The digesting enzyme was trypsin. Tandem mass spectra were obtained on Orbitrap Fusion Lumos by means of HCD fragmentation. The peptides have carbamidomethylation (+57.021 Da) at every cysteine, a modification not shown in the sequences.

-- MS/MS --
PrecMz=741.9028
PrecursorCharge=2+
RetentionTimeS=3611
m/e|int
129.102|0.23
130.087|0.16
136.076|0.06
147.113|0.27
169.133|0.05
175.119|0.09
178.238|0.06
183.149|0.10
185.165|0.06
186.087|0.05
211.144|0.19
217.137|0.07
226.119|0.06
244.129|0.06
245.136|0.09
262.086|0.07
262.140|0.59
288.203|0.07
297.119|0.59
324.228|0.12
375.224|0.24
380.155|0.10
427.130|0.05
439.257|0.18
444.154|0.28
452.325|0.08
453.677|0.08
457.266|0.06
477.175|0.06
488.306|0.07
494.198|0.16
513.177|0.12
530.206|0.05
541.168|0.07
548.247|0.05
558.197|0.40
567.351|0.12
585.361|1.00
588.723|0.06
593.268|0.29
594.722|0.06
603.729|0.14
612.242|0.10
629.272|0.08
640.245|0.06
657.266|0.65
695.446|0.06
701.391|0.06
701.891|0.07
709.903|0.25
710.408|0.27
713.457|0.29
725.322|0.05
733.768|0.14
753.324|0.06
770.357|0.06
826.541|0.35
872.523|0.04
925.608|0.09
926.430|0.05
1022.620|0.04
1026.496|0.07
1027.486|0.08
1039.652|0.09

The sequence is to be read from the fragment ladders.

A precursor at m/z 741.9028 with charge 2+ means a neutral mass of 1481.791 Da.

y series from the C-terminal end, starting value H2O + H+ (19.018):
y1 147.113: +128.095 = K
y2 262.140: +115.027 = D
y3 375.224: +113.084 = L/I
y4 488.306: +113.082 = L/I
y5 585.361: +97.055 = P
y6 713.457: +128.096 = K
y7 826.541: +113.084 = L/I
y8 925.608: +99.067 = V
y9 1039.652: +114.044 = N
Remaining mass between the last y ion and MH+: 443.15 = residues left unassigned

b ions read from the N-terminal end; the starting point is a proton (1.007):
b 297.119: +296.112 = residues left unassigned
b 444.154: +147.035 = M(+15.99)
b 558.197: +114.043 = N
b 657.266: +99.069 = V
b 770.357: +113.091 = L/I

Putting the steps together: <296.112>M(+15.99)NVLKPLLDK. This is not a full sequence. I and L are not distinguished.

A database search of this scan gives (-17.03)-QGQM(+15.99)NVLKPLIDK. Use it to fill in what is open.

Gap 296.112 -> (-17.03)-QGQ (296.112)
Whole peptide: calculated 1481.791 Da, measured 1481.791.

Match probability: 0.99
Peak identities: y5+ at 585.361, b6+ at 657.266, y2+ at 262.140, b3+ at 297.119, b5+ at 558.197, y7+ at 826.541, b6-CH4SO+ at 593.268, y6+ at 713.457, b4+ at 444.154, precursor-CH4SO++ iso1 at 710.408, y1+ at 147.113, precursor-CH4SO++ at 709.903, y3+ at 375.224, y1-H2O+ at 129.102, internal PL at 211.144, internal PLID at 439.257, b5-CH4SO+ at 494.198, y1-NH3+ at 130.087, y5-H2O+ at 567.351, internal PLI at 324.228, b4-CH4SO+ at 380.155, internal PL-CO at 183.149, y9+ at 1039.652, y8+ at 925.608, internal LKPL at 452.325, a6+ at 629.272, b5-NH3+ at 541.168, internal M(+15.99)N at 262.086, y4+ at 488.306, b7+ at 770.357, y6-H2O+ at 695.446, y2-H2O+ at 244.129, b7-NH3+ at 753.324, b6-NH3+ at 640.245, internal GQ at 186.087, a5+ at 530.206, b4-NH3+ at 427.130, y9-NH3+ at 1022.620